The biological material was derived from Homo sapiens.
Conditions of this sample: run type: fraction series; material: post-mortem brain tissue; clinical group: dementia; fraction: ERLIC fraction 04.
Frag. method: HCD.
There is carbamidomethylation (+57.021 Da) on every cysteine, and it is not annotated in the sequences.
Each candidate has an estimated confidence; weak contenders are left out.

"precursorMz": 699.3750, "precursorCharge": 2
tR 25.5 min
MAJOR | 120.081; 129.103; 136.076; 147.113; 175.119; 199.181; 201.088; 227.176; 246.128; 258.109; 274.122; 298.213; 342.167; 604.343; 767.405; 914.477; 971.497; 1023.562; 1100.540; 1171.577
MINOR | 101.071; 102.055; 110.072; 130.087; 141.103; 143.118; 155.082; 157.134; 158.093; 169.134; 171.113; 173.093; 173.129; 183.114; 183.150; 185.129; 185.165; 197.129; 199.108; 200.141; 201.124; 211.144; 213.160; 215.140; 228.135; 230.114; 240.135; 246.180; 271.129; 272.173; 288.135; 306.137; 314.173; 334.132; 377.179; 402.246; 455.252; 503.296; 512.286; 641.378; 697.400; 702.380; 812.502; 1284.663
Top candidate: LLAEGFYTTGAVR (99%)
Modifications: none
Chemical formula: C64H100N16O19
Explained intensity: 63%
Protein: Myelin proteolipid protein (PLP1, P60201)
Species: Homo sapiens
Order taken from the database: G10-V12
Identified fragments: a2+ = 199.181, b2+ = 227.176, y9+ = 971.497, y11+ = 1171.577, y7+ = 767.405, Imm-Y = 136.076, y1+ = 175.119, y10+ = 1100.540, Imm-F = 120.081, y6+ = 604.343, int AE = 201.088, y8+ = 914.477, int AEG = 258.109, b3+ = 298.213, int AE-CO = 173.093, y5+ = 503.296, int LA = 185.129, int LA-CO = 157.134, y4+ = 402.246, int AV-CO = 143.118, Imm-E = 102.055, int AV = 171.113, int TGA = 230.114, int LAE = 314.173, int GAV = 228.135, y1-NH3+ = 158.093, y12+ = 1284.663